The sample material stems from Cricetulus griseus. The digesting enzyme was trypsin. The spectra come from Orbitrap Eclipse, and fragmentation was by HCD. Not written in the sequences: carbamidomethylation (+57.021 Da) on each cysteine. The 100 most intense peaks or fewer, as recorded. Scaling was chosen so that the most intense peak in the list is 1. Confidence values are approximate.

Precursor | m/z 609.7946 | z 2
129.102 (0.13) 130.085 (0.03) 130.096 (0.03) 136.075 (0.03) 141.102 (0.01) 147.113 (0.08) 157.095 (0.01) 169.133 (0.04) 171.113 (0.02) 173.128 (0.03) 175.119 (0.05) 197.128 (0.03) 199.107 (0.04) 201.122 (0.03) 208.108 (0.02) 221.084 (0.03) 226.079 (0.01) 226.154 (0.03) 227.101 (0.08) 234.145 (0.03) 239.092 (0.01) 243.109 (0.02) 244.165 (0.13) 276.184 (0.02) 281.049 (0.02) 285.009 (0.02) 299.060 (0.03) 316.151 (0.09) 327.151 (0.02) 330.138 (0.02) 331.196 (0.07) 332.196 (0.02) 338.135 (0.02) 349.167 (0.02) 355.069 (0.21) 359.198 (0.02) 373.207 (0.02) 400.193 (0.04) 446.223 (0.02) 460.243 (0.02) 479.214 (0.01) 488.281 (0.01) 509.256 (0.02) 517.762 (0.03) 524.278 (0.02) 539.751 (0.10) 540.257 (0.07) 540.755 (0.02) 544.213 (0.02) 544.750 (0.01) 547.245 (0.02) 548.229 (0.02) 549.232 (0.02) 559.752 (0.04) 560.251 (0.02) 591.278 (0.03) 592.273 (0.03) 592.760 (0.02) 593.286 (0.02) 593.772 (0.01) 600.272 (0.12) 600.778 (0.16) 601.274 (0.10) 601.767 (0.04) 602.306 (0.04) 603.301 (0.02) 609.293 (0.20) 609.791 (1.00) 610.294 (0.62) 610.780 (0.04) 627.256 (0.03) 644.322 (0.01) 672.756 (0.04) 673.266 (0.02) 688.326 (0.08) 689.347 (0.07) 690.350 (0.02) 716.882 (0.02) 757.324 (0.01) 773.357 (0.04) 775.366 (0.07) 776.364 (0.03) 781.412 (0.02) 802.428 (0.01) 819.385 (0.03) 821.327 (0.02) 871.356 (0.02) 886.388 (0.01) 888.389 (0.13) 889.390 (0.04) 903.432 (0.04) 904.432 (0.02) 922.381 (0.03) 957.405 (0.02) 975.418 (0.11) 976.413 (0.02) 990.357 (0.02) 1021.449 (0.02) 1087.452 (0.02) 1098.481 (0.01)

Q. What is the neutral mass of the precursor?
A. By the relation M = (m/z − 1.00728) × 2, M is 1217.575 Da.

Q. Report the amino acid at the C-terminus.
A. Lysine (K).

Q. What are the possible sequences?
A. RAGDMLEDSPK
Confidence in the match: 90%
Alternative assignments: none

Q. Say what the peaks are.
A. 129.102 y1-H2O; 130.085 y1-NH3; 147.113 y1; 226.154 y2-H2O; 244.165 y2; 331.196 y3; 400.193 b4; 446.223 y4; 479.214 b9-H2O^2; 600.778 precursor-H2O^2; 601.274 precursor-H2O^2 M+1; 609.791 precursor^2; 610.294 precursor^2 M+1; 644.322 b6; 773.357 b7; 819.385 y7; 871.356 b8-NH3; 888.389 b8; 889.390 b8 M+1; 957.405 b9-H2O; 975.418 b9; 976.413 b9 M+1

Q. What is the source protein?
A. Heparin binding growth factor (Hdgf, A0A8C2LZG3), residues 157 to 167; the same sequence is also encoded elsewhere (other genes: 1).

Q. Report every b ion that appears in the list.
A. b4, b6, b7, b8 and b9.

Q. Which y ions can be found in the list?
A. y1, y2, y3, y4 and y7.

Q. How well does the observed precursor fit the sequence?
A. Theoretical m/z 609.7928; mass error +3.0 ppm.